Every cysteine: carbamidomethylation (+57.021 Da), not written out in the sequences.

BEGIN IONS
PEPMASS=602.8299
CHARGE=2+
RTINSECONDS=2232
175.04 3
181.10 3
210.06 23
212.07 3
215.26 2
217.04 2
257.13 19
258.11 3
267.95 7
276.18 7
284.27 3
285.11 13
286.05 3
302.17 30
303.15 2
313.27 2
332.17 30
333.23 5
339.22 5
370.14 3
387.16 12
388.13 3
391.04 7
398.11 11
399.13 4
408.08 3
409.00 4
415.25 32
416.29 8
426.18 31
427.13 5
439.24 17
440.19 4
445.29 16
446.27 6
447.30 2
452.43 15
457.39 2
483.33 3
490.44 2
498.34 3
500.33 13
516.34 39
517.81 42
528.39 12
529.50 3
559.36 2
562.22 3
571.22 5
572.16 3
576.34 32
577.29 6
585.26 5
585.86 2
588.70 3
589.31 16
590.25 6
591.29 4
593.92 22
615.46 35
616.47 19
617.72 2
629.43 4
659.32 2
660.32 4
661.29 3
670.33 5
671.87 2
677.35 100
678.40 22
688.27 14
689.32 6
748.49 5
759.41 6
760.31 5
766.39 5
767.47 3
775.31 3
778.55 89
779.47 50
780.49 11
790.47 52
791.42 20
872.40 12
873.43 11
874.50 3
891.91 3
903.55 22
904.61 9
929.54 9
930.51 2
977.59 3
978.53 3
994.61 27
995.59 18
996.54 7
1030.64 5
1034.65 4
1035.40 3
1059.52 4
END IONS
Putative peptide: GLMLITHYTR (99%)
Calculated monoisotopic mass: 1203.6434 Da
Matched intensity: 45%
Backbone bonds with an ion: 8 of 9
Organism: Cutibacterium granulosum
Neutral mass: 1203.645 Da
Order not fixed by the main ion series: G1-L2
Ions assigned: 175.04 is y1, 276.18 is y2, 285.11 is b3-17, 302.17 is b3, 387.16 is a4, 415.25 is b4, 416.29 is b4 iso1, 439.24 is y3, 440.19 is y3 iso1, 452.43 is y7^2, 500.33 is a5, 517.81 is y8^2, 528.39 is b5, 529.50 is b5 iso1, 576.34 is y4, 577.29 is y4 iso1, 593.92 is p-18^2, 629.43 is b6, 659.32 is y5-18, 660.32 is y5-17, 677.35 is y5, 678.40 is y5 iso1, 748.49 is b7-18, 766.39 is b7, 767.47 is b7 iso1, 790.47 is y6, 791.42 is y6 iso1, 903.55 is y7, 904.61 is y7 iso1, 929.54 is b8, 930.51 is b8 iso1, 1030.64 is b9, 1034.65 is y8

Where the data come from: Biological source: Cutibacterium granulosum DSM 20700. The enzyme used for digestion was trypsin. Fragmentation: CID; instrument: Orbitrap Fusion Lumos. MS2 resolution: low (0.5 m/z tolerance).